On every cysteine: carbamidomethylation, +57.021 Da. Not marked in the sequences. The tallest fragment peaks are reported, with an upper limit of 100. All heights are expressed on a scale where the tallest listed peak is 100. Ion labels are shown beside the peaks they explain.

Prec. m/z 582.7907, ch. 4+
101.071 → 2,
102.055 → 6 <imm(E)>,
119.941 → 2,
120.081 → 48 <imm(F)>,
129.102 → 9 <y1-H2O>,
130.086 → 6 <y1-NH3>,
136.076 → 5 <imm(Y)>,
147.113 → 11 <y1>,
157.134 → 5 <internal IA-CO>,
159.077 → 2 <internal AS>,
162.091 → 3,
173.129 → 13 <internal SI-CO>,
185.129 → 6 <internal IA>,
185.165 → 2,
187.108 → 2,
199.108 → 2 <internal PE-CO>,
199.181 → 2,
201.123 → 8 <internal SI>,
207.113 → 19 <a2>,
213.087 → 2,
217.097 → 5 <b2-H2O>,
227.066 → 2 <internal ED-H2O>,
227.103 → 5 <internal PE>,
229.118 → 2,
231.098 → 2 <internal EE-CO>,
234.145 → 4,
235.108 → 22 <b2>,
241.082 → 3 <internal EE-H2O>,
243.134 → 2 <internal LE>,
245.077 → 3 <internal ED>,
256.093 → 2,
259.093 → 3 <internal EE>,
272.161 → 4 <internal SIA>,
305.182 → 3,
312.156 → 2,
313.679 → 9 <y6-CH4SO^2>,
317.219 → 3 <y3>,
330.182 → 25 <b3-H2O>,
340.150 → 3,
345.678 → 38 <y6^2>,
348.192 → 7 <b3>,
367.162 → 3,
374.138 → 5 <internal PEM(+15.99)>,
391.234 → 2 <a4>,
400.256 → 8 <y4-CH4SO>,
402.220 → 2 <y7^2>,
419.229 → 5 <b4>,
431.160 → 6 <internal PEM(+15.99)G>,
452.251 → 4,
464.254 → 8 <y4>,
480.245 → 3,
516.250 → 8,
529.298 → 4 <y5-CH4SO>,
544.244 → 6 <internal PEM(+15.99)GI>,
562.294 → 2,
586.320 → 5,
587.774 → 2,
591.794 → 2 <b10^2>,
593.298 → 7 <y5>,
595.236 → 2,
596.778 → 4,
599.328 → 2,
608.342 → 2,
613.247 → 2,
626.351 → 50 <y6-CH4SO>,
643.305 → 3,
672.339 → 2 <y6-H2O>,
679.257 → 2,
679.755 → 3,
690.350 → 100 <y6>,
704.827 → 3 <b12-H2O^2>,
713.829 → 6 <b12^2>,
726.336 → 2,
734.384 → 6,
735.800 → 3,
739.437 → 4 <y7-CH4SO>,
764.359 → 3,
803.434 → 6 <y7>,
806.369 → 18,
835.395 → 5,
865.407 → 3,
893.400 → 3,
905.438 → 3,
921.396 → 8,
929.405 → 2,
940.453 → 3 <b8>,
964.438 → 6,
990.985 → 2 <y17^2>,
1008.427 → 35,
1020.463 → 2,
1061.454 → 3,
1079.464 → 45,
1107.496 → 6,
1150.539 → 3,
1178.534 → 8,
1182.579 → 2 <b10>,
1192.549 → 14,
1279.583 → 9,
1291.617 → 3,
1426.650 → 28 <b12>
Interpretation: FSIASDYRLEEDVLPEM(+15.99)GIK (99%)
Chemical formula: C103H162N24O35S | Calculated mass: 2327.1355 Da | Error: -0.8 ppm | Intensity explained: 67% | Protein's organism: Mus musculus | Precursor neutral mass: 2327.134 Da

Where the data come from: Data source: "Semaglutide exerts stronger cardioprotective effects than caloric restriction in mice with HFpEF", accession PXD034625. Species of origin: Mus musculus. Recorded for this sample: material: blood plasma. Proteins were digested with trypsin. Fragmentation: HCD.